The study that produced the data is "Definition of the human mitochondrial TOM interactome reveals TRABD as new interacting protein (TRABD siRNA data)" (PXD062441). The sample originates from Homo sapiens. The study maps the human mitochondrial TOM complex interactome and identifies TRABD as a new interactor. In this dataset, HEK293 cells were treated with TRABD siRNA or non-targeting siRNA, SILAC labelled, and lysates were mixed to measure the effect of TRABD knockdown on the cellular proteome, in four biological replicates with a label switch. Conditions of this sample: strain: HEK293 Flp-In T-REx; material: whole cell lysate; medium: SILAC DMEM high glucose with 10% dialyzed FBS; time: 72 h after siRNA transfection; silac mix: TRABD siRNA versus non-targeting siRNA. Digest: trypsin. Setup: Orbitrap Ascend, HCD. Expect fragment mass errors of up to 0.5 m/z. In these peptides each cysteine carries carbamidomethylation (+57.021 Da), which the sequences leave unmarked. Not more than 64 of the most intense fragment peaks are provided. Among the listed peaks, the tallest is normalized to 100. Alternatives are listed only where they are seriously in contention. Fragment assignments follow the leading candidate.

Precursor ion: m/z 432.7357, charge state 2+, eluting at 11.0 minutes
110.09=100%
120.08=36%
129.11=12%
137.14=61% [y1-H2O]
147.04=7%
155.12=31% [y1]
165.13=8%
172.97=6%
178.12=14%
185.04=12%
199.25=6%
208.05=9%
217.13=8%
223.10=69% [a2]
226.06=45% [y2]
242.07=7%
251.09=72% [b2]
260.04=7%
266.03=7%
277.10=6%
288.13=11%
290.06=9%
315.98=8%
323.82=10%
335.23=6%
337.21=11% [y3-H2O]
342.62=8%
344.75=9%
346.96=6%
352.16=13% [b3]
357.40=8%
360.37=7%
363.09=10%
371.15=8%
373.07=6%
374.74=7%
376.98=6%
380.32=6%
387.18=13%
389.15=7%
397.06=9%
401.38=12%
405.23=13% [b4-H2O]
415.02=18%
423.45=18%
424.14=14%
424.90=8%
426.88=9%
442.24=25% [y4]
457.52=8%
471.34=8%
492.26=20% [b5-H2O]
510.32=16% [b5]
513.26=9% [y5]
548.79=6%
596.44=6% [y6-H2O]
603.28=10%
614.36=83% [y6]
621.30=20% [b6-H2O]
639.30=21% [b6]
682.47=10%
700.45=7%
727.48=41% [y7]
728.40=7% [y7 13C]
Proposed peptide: HLTASEAK[+8.0142] (confident)
Error: -2.8 ppm
Matched intensity: 52%
Protein match: Flap endonuclease 1 (FEN1, P39748)
Stretches of unproven order: none